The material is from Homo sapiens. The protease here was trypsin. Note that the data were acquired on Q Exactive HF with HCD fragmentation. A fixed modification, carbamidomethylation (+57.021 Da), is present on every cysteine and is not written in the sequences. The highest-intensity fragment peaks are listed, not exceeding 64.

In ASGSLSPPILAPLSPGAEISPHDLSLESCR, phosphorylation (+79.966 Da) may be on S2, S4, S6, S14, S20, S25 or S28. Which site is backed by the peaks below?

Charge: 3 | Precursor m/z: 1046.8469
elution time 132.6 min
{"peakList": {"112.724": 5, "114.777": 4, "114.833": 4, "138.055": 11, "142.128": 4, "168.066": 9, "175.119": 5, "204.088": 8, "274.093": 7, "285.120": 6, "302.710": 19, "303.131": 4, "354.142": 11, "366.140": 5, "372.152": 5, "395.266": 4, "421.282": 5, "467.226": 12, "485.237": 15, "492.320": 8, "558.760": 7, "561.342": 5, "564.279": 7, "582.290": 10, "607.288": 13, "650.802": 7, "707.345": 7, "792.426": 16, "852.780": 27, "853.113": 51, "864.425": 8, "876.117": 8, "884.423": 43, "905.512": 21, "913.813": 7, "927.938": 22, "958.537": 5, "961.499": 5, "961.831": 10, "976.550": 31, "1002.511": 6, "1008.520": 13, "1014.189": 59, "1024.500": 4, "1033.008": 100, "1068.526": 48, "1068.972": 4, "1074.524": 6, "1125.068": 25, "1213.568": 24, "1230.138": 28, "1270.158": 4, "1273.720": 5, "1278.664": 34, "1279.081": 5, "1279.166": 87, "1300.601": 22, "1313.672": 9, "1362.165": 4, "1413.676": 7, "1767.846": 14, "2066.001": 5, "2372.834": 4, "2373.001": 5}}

The modification resides on S6; written in full, ASGSLS(+79.97)PPILAPLSPGAEISPHDLSLESCR. What is seen for b4 at 303.131 and y25++ at 1362.165 fits S6 and does not fit S4. A modification at S6 accounts for b4 at 303.131 and y25++ at 1362.165, whereas one at S2 does not. A fit to y19++ at 1033.008, y20++ at 1068.526 and y24++ at 1278.664 is obtained with S6 and not with S14.

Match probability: 0.98
Peak annotations:
175.119,y1
285.120,b4-H2O
303.131,b4
395.266,internal-PILA
421.282,internal-PPIL
485.237,b6-H3PO4
492.320,internal-PPILA
558.760,y9++
582.290,b7-H3PO4
607.288,y10++
650.802,y11++
707.345,y12++
792.426,b9-H3PO4
864.425,y7
884.423,y16++
905.512,b10-H3PO4
927.938,y17++
976.550,b11-H3PO4
1014.189,precursor-H3PO4+++
1024.500,y19-NH3++
1033.008,y19++
1068.526,y20++
1074.524,b11
1125.068,y21++
1213.568,y10
1230.138,y23++
1270.158,y24-NH3++
1273.720,b14-H3PO4
1278.664,y24++
1279.166,y24++ isotope
1300.601,y11
1362.165,y25++
1413.676,y12
1767.846,y16